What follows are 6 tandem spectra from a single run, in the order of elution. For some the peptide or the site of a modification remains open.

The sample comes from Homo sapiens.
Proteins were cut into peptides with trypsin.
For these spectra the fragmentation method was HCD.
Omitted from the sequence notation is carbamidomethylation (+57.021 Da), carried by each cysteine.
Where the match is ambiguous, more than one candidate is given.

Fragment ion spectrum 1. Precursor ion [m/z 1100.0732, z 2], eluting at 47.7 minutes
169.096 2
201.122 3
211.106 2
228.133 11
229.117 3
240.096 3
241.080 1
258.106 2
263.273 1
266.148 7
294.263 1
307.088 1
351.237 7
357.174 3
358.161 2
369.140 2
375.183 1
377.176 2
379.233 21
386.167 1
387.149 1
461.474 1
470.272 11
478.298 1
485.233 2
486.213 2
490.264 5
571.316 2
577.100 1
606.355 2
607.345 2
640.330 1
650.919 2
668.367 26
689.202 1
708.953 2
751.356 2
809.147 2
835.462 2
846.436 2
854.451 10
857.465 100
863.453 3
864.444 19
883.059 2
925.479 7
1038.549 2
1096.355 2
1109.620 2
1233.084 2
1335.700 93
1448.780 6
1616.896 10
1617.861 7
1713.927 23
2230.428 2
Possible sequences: {"VQEQ[+0.9840]PPAIPEALAWPTPPTR": "good", "VQ[+0.9840]EQPPAIPEALAWPTPPTR": "speculative"}
Chemical formula: C101H155N25O30 | Theoretical neutral mass: 2198.1372 Da | Matched intensity: 84% | Organism: Homo sapiens | Measured neutral mass: 2198.132 Da | Order taken from the database: V1-Q2, P6-A7, P9-E10, A11-L12, P17-R20
Peak labels (best match): y4 470.272, y5 571.316, y6 668.367, y7 854.451, y8 925.479, y10 1109.620, y12 1335.700, y13 1448.780, y15 1616.896, y16 1713.927, y16^2+ 857.465, b2 228.133, b3 357.174, b4 486.213, b7 751.356, b8 864.444, b2-NH3 211.106, b8-H2O 846.436, int(PA) 169.096, int(QE-H2O) 240.096, int(QE) 258.106, int(PPA) 266.148, int(QEQ[+0.9840]-H2O) 369.140, int(PPAI) 379.233, int(QEQ[+0.9840]) 387.149

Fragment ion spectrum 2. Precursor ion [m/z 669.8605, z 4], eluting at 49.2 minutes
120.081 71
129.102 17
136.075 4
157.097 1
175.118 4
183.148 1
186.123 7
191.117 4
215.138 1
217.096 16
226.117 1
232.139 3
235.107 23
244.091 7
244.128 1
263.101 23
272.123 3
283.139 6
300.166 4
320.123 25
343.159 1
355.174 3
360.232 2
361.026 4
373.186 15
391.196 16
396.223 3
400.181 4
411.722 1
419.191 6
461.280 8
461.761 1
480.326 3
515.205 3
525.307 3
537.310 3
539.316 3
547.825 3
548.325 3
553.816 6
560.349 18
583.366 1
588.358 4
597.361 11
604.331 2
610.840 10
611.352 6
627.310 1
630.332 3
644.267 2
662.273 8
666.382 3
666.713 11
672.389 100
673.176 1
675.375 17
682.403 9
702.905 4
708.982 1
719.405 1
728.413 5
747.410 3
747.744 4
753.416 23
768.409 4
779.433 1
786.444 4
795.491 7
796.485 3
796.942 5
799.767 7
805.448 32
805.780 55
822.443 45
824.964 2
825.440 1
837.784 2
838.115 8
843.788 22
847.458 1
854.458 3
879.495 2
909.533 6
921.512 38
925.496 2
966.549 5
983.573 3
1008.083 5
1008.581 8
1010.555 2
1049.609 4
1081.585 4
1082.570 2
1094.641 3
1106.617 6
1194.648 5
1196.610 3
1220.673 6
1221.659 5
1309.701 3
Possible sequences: {"FDGVQDPRILMAINGKVFDVTKGR": "firm"}
Chemical formula: C119H194N34O34S | Theoretical neutral mass: 2675.4217 Da | Matched intensity: 75% | Organism: Homo sapiens | Measured neutral mass: 2675.413 Da | Order taken from the database: Q5-D6, P7-I9, A12-I13
Peak labels: y1 175.118, y2 232.139, y3 360.232, y4 461.280, y5 560.349, y6 675.375, y7 822.443, y7^2+ 411.722, y8 921.512, y9 1049.609, y9^2+ 525.307, y10 1106.617, y10^2+ 553.816, y11 1220.673, y11^2+ 610.840, y13^2+ 702.905, y14^2+ 768.409, y15^2+ 824.964, y18^2+ 1008.083, y18^3+ 672.389, y20^3+ 753.416, y21^3+ 786.444, y22^3+ 805.448, y23^3+ 843.788, b2 263.101, b3 320.123, b4 419.191, b6 662.273, b6-H2O 644.267, a2 235.107, a4 391.196, int(GV-CO) 129.102, int(GV) 157.097, int(GK) 186.123, int(QD) 244.091, int(DGV) 272.123, int(NGK) 300.166, int(VQD) 343.159, int(DGVQ) 400.181, int(PRIL) 480.326, int(PRILMA) 682.403, imm. F 120.081, y22^3+ 13C 805.780, y18^2+ 13C 1008.581

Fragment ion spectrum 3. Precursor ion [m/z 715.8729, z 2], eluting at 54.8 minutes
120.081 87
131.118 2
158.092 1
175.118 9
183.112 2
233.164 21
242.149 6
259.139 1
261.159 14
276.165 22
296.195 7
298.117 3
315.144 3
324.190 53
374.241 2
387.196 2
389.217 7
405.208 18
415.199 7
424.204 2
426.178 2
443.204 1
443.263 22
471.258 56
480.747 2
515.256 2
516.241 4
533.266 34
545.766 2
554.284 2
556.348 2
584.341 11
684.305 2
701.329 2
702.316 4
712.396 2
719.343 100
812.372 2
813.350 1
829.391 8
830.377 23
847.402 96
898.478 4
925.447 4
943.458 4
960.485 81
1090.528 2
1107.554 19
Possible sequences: {"[-17.0265]-QVLFLQWQETR": "firm"}
Chemical formula: C67H99N17O18 | Theoretical neutral mass: 1429.7354 Da | Matched intensity: 98% | Organism: Homo sapiens | Measured neutral mass: 1429.731 Da | Order taken from the database: Q1-L3
Peak labels: y1 175.118, y2 276.165, y3 405.208, y4 533.266, y5 719.343, y6 847.402, y6^2+ 424.204, y7 960.485, y7^2+ 480.747, y8 1107.554, y8^2+ 554.284, b3 324.190, b4 471.258, b5 584.341, b6 712.396, b7 898.478, y1-NH3 158.092, y2-NH3 259.139, y3-H2O 387.196, y4-H2O 515.256, y4-NH3 516.241, y5-H2O 701.329, y5-NH3 702.316, y6-H2O 829.391, y6-NH3 830.377, y6-H2O^2+ 415.199, y7-NH3 943.458, y8-NH3 1090.528, y8-NH3^2+ 545.766, a2 183.112, a3 296.195, a4 443.263, a5 556.348, int(LF-CO) 233.164, int(LQ) 242.149, int(LF) 261.159, int(QW) 315.144, int(LFL) 374.241, int(FLQ) 389.217, int(QWQ) 443.204, imm. F 120.081

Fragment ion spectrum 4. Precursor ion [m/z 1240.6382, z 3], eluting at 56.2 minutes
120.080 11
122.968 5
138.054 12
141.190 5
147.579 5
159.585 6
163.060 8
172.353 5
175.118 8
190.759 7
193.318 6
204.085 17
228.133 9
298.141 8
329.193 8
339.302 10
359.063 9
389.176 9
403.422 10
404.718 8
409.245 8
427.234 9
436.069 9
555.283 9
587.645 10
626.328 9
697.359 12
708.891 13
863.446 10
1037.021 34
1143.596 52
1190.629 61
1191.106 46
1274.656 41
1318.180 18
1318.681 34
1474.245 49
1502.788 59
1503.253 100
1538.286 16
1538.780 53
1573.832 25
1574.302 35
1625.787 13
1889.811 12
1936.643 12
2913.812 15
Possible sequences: {"GSFPLAAAGPSQSPAPPLPEEDRMDLNPSFLGIALR at M+1": "tentative", "GSFPLAAAGPSQ[+0.9840]SPAPPLPEEDRMDLNPSFLGIALR": "speculative"}
Organism: Homo sapiens | Measured neutral mass: 3718.893 Da (M+1 peak)
Peak labels (best match): y1 175.118, y18^2+ 1037.021, y21^2+ 1190.629, y23^2+ 1274.656, y24^2+ 1318.180, y27^2+ 1474.245, y28^2+ 1502.788, y29^2+ 1538.286, y30^2+ 1573.832, b4 389.176, b6-H2O 555.283, b7-H2O 626.328, b8-H2O 697.359, imm. F 120.080, y24^2+ 13C 1318.681, y29^2+ 13C 1538.780

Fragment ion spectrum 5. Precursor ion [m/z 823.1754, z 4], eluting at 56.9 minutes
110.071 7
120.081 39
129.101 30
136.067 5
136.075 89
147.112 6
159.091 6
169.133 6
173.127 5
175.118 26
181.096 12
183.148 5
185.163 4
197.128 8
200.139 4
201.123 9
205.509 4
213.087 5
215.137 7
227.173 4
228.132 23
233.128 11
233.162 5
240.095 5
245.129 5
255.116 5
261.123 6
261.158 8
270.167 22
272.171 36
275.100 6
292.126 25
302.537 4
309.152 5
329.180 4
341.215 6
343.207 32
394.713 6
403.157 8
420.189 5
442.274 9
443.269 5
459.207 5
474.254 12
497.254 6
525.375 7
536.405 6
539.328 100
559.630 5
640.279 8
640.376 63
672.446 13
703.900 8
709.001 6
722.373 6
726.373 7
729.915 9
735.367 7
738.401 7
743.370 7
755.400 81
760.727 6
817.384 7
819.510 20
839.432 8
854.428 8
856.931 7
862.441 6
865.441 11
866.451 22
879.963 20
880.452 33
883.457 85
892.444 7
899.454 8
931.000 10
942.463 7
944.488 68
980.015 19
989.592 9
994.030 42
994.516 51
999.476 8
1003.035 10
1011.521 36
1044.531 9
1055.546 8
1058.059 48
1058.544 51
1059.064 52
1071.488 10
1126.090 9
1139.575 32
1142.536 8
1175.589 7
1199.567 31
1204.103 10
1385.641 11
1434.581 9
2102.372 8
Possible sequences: {"KLGLLFFPYLHQDWEVQYQQDTPVAPR at M+1": "good"}
Chemical formula: C156H226N38O41 | Theoretical neutral mass: 3287.6768 Da | Matched intensity: 60% | Organism: Homo sapiens | Measured neutral mass: 3288.672 Da (M+1 peak) | Order taken from the database: K1-L5, P8-W14
Peak labels: y1 175.118, y2 272.171, y3 343.207, y4 442.274, y5 539.328, y5^2+ 270.167, y6 640.376, y7 755.400, y8 883.457, y9 1011.521, b5 525.375, b6 672.446, b7 819.510, b14^2+ 879.963, b15^2+ 944.488, b16^2+ 994.030, b17^2+ 1058.059, b18^2+ 1139.575, y8-H2O 865.441, y9-H2O^2+ 497.254, int(PV-CO) 169.133, int(PV) 197.128, int(VQ-CO) 200.139, int(LL) 227.173, int(VQ) 228.132, int(PY-CO) 233.128, int(LF-CO) 233.162, int(FP) 245.129, int(PY) 261.123, int(LF) 261.158, int(QY) 292.126, imm. H 110.071, imm. F 120.081, imm. Y 136.075, imm. W 159.091, y8-H2O 13C 866.451

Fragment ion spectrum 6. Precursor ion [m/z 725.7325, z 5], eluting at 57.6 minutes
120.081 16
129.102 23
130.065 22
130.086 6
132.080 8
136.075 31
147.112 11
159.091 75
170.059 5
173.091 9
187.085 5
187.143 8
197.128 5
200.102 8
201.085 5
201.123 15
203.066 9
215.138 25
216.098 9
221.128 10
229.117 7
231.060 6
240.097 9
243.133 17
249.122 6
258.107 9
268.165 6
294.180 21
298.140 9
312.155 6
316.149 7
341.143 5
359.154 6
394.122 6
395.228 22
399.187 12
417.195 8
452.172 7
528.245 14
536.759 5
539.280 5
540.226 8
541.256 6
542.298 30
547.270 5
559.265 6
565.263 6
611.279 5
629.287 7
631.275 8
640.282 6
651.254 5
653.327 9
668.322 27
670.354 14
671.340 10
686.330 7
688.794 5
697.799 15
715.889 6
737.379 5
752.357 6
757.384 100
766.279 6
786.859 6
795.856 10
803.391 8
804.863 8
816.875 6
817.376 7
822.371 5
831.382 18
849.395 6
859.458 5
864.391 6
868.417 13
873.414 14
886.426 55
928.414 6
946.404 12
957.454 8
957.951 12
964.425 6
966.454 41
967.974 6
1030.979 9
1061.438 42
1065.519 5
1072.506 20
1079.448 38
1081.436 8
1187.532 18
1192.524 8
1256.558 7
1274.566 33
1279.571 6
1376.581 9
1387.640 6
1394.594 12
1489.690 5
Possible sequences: {"EALKDEYDDLSDLTAAQ[+0.9840]QETLSDWESQFTFK": "tentative", "EALKDEYDDLSDLTAAQQETLSDWESQFTFK at M+1": "speculative", "EALKDEYDDLSDLTAAQQ[+0.9840]ETLSDWESQFTFK": "speculative"}
Organism: Homo sapiens | Measured neutral mass: 3623.626 Da
Peak labels (best match): y1 147.112, y2 294.180, y3 395.228, y4 542.298, y5 670.354, y6 757.384, y7 886.426, y8 1072.506, y8^2+ 536.759, y9 1187.532, y10 1274.566, y11 1387.640, b2 201.085, b6 686.330, b7 849.395, b8 964.425, b9 1079.448, b9^2+ 540.226, b10 1192.524, b11 1279.571, b11^2+ 640.282, b12 1394.594, b12^2+ 697.799, b14^2+ 804.863, y1-H2O 129.102, y1-NH3 130.086, y5-NH3 653.327, y7-H2O 868.417, y8-NH3^2+ 528.245, y10-H2O 1256.558, y14-H2O^2+ 864.391, b5-H2O 539.280, b6-H2O 668.322, b7-H2O 831.382, b8-H2O 946.404, b9-H2O 1061.438, b11-H2O^2+ 631.275, b12-H2O 1376.581, b12-H2O^2+ 688.794, b14-H2O^2+ 795.856, a2 173.091, int(LT-CO) 187.143, int(LT-H2O) 197.128, int(LS) 201.123, int(SD) 203.066, int(LT) 215.138, int(SQ) 216.098, int(FT-CO) 221.128, int(DL) 229.117, int(DD) 231.060, int(FT) 249.122, int(Q[+0.9840]Q) 258.107, int(DLS-H2O) 298.140, int(DLS) 316.149, int(QET-H2O) 341.143, int(QET) 359.154, int(YDD) 394.122, int(SDLT) 417.195, imm. F 120.081, imm. Y 136.075, imm. W 159.091